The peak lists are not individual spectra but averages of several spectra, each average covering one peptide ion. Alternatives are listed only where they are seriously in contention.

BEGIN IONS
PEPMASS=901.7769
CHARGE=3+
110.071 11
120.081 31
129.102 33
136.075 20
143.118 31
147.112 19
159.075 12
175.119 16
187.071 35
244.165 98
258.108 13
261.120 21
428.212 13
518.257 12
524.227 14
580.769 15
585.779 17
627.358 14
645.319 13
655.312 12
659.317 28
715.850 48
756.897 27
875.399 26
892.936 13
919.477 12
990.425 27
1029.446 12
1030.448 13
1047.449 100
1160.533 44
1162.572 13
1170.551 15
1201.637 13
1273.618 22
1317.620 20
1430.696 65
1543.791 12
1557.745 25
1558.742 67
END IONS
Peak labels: 110.071 H immonium | 120.081 F immonium | 129.102 y1-H2O | 136.075 Y immonium | 143.118 a2 | 147.112 y1 | 159.075 int. TG | 258.108 int. EQ | 428.212 b4 | 518.257 y4 | 524.227 y9 2+ | 580.769 y10 2+ | 585.779 b11 2+ | 655.312 y5 | 659.317 b12 2+ | 715.850 b13 2+ | 875.399 y7 | 990.425 y8 | 1029.446 y9-H2O | 1030.448 y9-H2O isotope | 1047.449 y9 | 1160.533 y10 | 1170.551 b11 | 1273.618 y11 | 1317.620 b12 | 1430.696 b13 | 1543.791 b14
Suggested sequence: AVEQVAYHTGNFLLIGN[+0.9840]GYHNEQK - highly likely
Modified residues: deamidation on N17 | Molecular formula: C121H179N33O38 | Calculated mass: 2702.3089 Da | Organism: Escherichia coli

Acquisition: The sample analysed here came from Escherichia coli. Method used for fragmentation: HCD.